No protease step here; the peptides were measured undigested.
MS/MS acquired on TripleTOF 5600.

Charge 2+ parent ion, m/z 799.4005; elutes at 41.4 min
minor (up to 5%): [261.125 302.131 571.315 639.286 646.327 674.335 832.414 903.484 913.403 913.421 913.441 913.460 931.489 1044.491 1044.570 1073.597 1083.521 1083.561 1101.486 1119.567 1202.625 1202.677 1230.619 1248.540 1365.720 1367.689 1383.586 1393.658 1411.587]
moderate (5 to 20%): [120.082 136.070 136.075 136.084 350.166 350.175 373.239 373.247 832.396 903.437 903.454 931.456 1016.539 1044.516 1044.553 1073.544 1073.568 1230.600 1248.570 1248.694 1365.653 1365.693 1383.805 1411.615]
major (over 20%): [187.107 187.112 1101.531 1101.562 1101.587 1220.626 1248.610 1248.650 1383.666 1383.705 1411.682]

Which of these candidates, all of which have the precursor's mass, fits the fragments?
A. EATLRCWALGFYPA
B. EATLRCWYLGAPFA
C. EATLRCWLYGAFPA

A

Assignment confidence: confident
Peak labels: Imm-F at 120.082; Imm-Y at 136.075; y2 at 187.107; b3 at 302.131; y3 at 350.175; b5 at 571.315; a6 at 646.327; b6 at 674.335; a8 at 903.454; b8-H2O at 913.441; b8 at 931.456; a9 at 1016.539; b9 at 1044.516; a10 at 1073.544; b10-H2O at 1083.521; b10 at 1101.562; a11 at 1220.626; b11-H2O at 1230.600; b11 at 1248.610; b12-H2O at 1393.658; b12 at 1411.682